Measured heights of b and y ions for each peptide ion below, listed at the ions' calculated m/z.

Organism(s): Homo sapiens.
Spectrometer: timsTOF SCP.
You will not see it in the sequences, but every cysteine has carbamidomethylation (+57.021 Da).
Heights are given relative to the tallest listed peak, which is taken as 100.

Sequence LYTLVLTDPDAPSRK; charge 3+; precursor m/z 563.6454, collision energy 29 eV
385.711	67	y7²⁺
443.225	82	y8²⁺
487.299	58	y4
493.749	69	y9²⁺
550.291	76	y10²⁺
558.336	68	y5
599.825	100	y11²⁺
706.891	68	y13²⁺
788.422	71	y14²⁺
986.490	43	y9
1099.574	50	y10

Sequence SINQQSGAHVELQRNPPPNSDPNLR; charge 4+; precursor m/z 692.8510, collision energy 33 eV
315.166	44	b3
443.225	61	b4
499.299	100	y4
505.257	34	y9²⁺
553.783	35	y10²⁺
571.283	29	b5
614.326	45	y5
688.855	36	y12²⁺
701.358	31	y6
715.337	12	b7
786.374	54	b8
809.426	27	y14²⁺
815.401	12	y7
831.919	25	b15²⁺
873.948	33	y15²⁺
912.453	45	y8
923.482	34	y16²⁺
992.011	62	y17²⁺
1009.506	16	y9
1056.041	23	y19²⁺
1099.557	29	y20²⁺
1106.559	21	y10

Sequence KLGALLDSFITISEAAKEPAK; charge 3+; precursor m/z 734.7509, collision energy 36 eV
218.150	72	y2
315.203	59	y3
370.245	38	b4
399.740	77	b8²⁺
422.232	65	y8²⁺
444.245	33	y4
465.748	71	y9²⁺
483.329	49	b5
522.290	80	y10²⁺
529.816	59	b10²⁺
572.340	57	y5
580.340	100	b11²⁺
596.413	48	b6
629.356	48	y12²⁺
643.377	39	y6
680.398	72	b13²⁺
711.440	48	b7
714.414	45	y7
746.406	65	y14²⁺
798.472	58	b8
803.920	57	y15²⁺
843.457	26	y8
860.462	61	y16²⁺
917.004	53	y17²⁺
930.489	39	y9
944.525	73	b18²⁺
945.540	29	b9
981.033	6	y19²⁺
1028.570	64	b20²⁺
1037.575	52	y20²⁺
1043.573	27	y10
1058.625	44	b10
1159.672	36	b11

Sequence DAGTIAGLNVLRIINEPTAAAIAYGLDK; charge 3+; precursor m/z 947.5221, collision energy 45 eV
345.140	100	b4
529.262	46	b6
595.309	33	y5
666.346	67	y6
992.541	8	y10
1071.599	52	y20²⁺
1192.171	57	y23²⁺